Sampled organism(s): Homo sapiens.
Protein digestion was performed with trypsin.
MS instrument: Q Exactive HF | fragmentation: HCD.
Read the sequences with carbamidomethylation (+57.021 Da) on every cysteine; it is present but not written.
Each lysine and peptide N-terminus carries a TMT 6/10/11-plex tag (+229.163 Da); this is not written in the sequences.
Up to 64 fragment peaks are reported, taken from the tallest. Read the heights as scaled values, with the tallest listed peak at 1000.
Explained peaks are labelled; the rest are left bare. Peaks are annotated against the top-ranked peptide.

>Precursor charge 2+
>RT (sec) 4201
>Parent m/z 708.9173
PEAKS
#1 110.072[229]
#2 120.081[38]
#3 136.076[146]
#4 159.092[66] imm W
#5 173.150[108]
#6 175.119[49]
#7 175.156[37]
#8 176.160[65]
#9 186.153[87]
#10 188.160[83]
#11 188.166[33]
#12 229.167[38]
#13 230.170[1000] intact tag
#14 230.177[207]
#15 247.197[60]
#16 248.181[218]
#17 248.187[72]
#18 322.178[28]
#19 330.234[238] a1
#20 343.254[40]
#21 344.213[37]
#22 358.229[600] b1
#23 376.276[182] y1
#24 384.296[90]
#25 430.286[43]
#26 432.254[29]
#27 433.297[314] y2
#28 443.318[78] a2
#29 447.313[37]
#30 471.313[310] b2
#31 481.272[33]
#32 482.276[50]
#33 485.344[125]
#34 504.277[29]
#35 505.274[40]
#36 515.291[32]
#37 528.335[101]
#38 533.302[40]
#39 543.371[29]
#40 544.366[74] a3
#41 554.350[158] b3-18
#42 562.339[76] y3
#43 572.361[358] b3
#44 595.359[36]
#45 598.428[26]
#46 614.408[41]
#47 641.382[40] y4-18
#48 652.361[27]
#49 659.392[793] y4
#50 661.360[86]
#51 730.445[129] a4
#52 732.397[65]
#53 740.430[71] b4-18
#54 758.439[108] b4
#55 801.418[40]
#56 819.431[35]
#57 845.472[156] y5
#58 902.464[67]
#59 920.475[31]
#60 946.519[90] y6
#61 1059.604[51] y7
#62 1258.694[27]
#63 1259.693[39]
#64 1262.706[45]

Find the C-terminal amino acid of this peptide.
Lysine, i.e. K.

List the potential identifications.
#1 QLTWPEGK	almost certain